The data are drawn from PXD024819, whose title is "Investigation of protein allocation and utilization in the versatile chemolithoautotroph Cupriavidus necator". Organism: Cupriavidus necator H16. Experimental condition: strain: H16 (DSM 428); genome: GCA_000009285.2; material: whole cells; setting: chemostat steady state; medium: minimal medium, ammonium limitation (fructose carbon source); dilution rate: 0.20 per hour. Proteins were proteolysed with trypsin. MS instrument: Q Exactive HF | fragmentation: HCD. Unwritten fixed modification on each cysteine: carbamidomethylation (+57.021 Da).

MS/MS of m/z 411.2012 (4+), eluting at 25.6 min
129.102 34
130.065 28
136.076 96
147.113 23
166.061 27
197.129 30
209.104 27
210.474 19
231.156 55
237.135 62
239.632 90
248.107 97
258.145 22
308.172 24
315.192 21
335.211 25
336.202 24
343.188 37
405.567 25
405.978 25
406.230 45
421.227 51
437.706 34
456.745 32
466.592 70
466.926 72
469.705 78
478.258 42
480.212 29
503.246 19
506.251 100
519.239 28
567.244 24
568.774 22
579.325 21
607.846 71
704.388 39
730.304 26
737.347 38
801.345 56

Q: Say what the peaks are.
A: 147.113 [y1 +K], 480.212 [y4 +GM(ox)E], 567.244 [y5 +S], 730.304 [y6 +Y], 801.345 [y7 +A], 469.705 [y8²⁺ +H], 519.239 [y9²⁺ +V], 568.774 [y10²⁺ +V], 343.188 [b2 +RW], 506.251 [b3 +Y], 704.388 [b5 +VV], 421.227 [b6²⁺ +H], 456.745 [b7²⁺ +A], 129.102 [y1-H2O], 258.145 [y2-H2O], 503.246 [y5-CH4SO], 737.347 [y7-CH4SO], 437.706 [y8-CH4SO²⁺], 315.192 [a2], 478.258 [a3], 209.104 [int. HA], 237.135 [int. VH], 308.172 [int. VHA], 336.202 [int. VVH], 136.076 [imm Y]

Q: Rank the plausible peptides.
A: RWYVVHAYSGM(ox)EK 0.99

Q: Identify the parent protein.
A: Transcription termination/antitermination protein NusG (nusG, Q0K601), residues 20 to 32.

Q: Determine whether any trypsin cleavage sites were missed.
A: 1 (after R1).

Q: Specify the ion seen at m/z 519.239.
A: That's y9²⁺ at m/z 519.239, in other words the last 9 residues (VHAYSGMEK), charge 2+.

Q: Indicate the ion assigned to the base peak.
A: m/z 506.251 corresponds to b3, i.e. the first 3 residues (RWY), charge 1+.